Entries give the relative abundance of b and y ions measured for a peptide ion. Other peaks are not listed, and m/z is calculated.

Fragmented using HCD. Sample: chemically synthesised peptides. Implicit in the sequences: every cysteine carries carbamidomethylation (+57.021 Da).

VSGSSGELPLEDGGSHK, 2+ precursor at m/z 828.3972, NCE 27
'187.1077' '30' (b2); '284.1717' '20' (y2); '331.1612' '30' (b4);
'371.2037' '10' (y3); '428.2252' '10' (y4); '470.2302' '20' (y9^2+);
'475.2147' '20' (b6); '485.2467' '100' (y5); '526.7722' '10' (y10^2+);
'600.2736' '130' (y6); '604.2573' '90' (b7); '619.8042' '20' (y12^2+);
'663.3203' '50' (y13^2+); '706.8362' '30' (y14^2+); '717.3414' '180' (b8);
'729.3162' '70' (y7); '735.3470' '120' (y15^2+); '778.8630' '150' (y16^2+);
'842.4003' '30' (y8); '927.4782' '10' (b10); '939.4531' '999' (y9);
'1052.5371' '230' (y10); '1056.5208' '20' (b11); '1171.5477' '10' (b12);
'1181.5797' '60' (y11); '1238.6012' '140' (y12); '1325.6332' '90' (y13);
'1469.6866' '30' (y15)

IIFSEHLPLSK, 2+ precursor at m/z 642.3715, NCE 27
'147.1128' '80' (y1); '227.1754' '500' (b2); '234.1448' '180' (y2);
'347.2289' '30' (y3); '347.7159' '10' (y6^2+); '374.2438' '70' (b3);
'412.2372' '20' (y7^2+); '444.2816' '569' (y4); '455.7533' '80' (y8^2+);
'461.2758' '20' (b4); '529.2875' '999' (y9^2+); '557.3657' '130' (y5);
'585.8295' '350' (y10^2+); '590.3184' '20' (b5); '694.4246' '160' (y6);
'727.3774' '140' (b6); '823.4672' '80' (y7); '840.4614' '210' (b7);
'910.4993' '280' (y8); '937.5142' '20' (b8); '1050.5983' '60' (b9);
'1057.5676' '739' (y9); '1137.6302' '20' (b10); '1170.6517' '30' (y10)

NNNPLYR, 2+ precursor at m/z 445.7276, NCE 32
'175.1190' '160' (y1); '229.0931' '290' (b2); '274.6632' '120' (y4^2+);
'338.1823' '190' (y2); '343.1360' '50' (b3); '451.2664' '110' (y3);
'548.3191' '999' (y4); '662.3621' '360' (y5); '776.4050' '50' (y6)

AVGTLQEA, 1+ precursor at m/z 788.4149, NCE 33
'171.1128' '716' (b2); '219.0975' '108' (y2); '228.1343' '351' (b3);
'329.1819' '999' (b4); '347.1561' '540' (y3); '442.2660' '446' (b5);
'460.2402' '122' (y4); '570.3246' '203' (b6); '699.3672' '122' (b7)

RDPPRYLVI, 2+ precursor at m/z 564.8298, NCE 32
'132.1019' '42' (y1); '231.1703' '42' (y2); '272.1353' '943' (b2);
'311.6746' '42' (b5^2+); '429.2658' '14' (y7^2+); '449.7483' '28' (b7^2+);
'499.2825' '69' (b8^2+); '663.4188' '28' (y5); '857.5244' '999' (y7);
'972.5513' '14' (y8)